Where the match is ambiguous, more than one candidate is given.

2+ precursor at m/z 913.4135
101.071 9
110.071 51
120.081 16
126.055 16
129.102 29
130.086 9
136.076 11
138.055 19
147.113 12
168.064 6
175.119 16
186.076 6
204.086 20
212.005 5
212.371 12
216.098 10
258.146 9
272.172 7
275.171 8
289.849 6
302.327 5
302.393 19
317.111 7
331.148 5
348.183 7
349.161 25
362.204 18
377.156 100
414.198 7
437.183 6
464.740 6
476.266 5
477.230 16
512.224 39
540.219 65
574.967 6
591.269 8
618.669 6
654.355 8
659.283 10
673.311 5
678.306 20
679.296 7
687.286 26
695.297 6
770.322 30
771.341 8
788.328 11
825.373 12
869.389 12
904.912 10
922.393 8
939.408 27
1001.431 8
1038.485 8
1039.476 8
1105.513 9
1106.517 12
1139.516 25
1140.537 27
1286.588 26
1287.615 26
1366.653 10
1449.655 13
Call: [Gln->pyro-Glu]-QQHYFTVNFSNDSQK
Confidence in the match: very high, 99%
Mods: cyclisation to pyroglutamate on the N-terminus
Formula: C81H112N22O27
Monoisotopic mass: 1824.8067 Da
Precursor mass error: +3.1 ppm
Share of listed intensity explained: 72%
Bonds covered: 12 of 14
Source protein: Ras-specific guanine nucleotide-releasing factor 1 (Rasgrf1, P27671)
Labelled peaks: 147.113 y1, 275.171 y2, 362.204 y3, 477.230 y4, 591.269 y5, 678.306 y6, 825.373 y7, 939.408 y8, 1038.485 y9, 1139.516 y10, 1286.588 y11, 1449.655 y12, 377.156 b3, 540.219 b4, 687.286 b5, 788.328 b6, 1001.431 b8, 129.102 y1-H2O, 130.086 y1-NH3, 258.146 y2-NH3, 922.393 y8-NH3, 770.322 b6-H2O, 869.389 b7-H2O, 349.161 a3, 512.224 a4, 659.283 a5, 904.912 precursor-NH3²⁺, 216.098 internal SQ, 317.111 internal SND, 101.071 Q immonium, 110.071 H immonium, 120.081 F immonium, 136.076 Y immonium, 1039.476 y9 isotope, 1140.537 y10 isotope

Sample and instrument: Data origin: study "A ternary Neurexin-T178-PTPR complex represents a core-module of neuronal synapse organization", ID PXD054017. Species in the dataset: Mus musculus and Rattus norvegicus. Conditions of this sample: material: brain membrane fraction; treatment: none (input membranes); method: Q Exactive HF-X, HCD top25. Proteolytic enzyme: trypsin. Fragmentation: HCD.